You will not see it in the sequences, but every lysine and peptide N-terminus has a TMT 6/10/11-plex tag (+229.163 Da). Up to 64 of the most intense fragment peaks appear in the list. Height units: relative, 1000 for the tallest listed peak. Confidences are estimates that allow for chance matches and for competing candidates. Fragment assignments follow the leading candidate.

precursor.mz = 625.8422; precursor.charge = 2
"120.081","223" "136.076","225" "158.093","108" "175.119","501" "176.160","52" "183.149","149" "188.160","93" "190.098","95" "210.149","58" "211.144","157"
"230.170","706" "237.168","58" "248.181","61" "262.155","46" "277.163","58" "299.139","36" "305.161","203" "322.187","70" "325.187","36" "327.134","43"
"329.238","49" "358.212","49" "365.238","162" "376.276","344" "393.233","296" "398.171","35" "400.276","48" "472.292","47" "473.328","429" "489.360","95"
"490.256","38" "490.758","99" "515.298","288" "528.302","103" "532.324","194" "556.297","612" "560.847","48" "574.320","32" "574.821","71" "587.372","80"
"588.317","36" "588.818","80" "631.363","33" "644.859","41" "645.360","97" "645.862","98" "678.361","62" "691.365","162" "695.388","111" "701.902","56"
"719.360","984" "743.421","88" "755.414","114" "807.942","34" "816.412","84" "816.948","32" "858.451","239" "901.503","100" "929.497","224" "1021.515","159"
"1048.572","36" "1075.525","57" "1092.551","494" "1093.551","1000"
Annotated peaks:
  175.119 y1
  322.187 y2
  532.324 y4
  695.388 y5
  858.451 y6
  393.233 b1
  556.297 b2
  719.360 b3
  816.412 b4
  929.497 b5
  158.093 y1-NH3
  305.161 y2-NH3
  515.298 y4-NH3
  678.361 y5-NH3
  365.238 a1
  528.302 a2
  691.365 a3
  901.503 a5
  183.149 internal PL-CO
  211.144 internal PL
  299.139 internal YY-CO
  327.134 internal YY
  358.212 internal PLF
  120.081 immonium F
  136.076 immonium Y
  230.170 tag ion
ID: YYYPLFR
Conf.: 0.99
Could also be: none in contention
Monoisotopic mass: 1249.6698 Da
Share of listed intensity explained: 58%
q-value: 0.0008
Stretches of unproven order: none

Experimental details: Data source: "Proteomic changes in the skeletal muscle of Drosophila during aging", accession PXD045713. The sample material stems from Drosophila melanogaster. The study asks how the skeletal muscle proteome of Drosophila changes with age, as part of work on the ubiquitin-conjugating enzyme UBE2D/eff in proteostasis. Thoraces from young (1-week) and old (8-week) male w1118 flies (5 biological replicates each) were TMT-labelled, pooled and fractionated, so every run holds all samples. Sample details: run type: fraction series; strain: w1118; material: thorax (skeletal muscle), male; mixed conditions: age 1 week and 8 weeks; fraction: 14. The proteins underwent trypsin digestion. Instrument: Orbitrap Fusion, HCD.